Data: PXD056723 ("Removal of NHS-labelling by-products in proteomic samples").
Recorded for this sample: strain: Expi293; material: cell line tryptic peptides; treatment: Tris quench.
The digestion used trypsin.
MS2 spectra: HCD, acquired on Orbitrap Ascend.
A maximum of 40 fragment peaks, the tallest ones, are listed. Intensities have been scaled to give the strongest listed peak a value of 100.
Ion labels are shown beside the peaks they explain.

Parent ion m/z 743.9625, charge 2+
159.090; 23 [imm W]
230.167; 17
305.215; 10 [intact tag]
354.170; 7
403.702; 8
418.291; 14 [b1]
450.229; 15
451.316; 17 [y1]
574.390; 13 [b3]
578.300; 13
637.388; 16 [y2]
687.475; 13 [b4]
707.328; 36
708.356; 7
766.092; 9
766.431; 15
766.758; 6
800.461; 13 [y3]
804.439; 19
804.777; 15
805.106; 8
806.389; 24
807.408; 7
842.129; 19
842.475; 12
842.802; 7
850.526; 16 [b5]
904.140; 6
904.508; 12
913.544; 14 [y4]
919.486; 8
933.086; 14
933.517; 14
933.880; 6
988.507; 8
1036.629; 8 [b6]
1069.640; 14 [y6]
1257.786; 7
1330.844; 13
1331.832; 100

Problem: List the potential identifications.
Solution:
- (+304.21)-LGVLYWK(+304.21), probability 99%

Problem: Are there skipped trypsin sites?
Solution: No site was missed.

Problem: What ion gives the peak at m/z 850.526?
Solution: The peak at m/z 850.526 comes from b5, that is, the first 5 residues (LGVLY), charge 1+.

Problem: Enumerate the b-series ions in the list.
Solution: b1, b3, b4, b5 and b6.

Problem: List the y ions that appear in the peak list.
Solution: y1, y2, y3, y4 and y6.